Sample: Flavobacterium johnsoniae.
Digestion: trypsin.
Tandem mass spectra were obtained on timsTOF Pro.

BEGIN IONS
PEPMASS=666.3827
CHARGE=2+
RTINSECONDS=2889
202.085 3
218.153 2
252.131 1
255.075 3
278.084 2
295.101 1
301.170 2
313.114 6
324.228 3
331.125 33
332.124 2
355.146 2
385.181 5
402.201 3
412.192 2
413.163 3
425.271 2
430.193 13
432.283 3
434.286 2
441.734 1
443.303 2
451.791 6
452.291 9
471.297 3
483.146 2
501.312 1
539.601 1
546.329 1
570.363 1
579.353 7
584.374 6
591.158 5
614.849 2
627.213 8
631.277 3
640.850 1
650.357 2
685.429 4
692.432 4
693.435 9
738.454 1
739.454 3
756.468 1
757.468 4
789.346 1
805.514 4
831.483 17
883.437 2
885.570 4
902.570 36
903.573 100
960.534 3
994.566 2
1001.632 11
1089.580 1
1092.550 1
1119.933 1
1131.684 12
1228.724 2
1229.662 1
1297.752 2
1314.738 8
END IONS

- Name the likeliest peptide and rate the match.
  NSEVPIIFLTAK - secure

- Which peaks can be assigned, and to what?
  202.085: b2, 218.153: y2, 313.114: b3-H2O, 324.228: internal PII, 331.125: b3, 402.201: a4, 413.163: b4-NH3, 430.193: b4, 432.283: y4, 451.791: y8 2+, 471.297: internal PIIF, 579.353: y5, 685.429: internal PIIFLT, 692.432: y6, 805.514: y7, 902.570: y8, 1001.632: y9

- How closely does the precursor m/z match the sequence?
  The m/z should be 666.3821 in theory, so the error is +0.9 ppm.

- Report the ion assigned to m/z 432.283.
  At m/z 432.283 the ion is y4, which denotes the last 4 residues (LTAK), charge 1+.

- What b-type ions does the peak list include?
  b2, b3 and b4.